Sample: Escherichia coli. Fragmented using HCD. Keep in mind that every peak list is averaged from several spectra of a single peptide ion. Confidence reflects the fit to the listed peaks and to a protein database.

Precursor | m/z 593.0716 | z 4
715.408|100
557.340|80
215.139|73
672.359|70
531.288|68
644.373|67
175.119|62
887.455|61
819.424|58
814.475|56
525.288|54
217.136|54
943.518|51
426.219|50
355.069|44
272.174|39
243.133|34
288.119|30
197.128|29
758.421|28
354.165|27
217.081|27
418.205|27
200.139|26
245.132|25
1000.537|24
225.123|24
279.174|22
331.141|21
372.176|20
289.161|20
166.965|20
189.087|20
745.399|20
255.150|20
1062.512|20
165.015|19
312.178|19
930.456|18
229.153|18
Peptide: MAQVVDKHQVN[+0.9840]ILYTAPTAIR
Confidence: 60%
Lower-ranked matches: anything else, probability 40%
Matched peaks: y1 at 175.119, y5 at 557.340, y5++ at 279.174, b3 at 331.141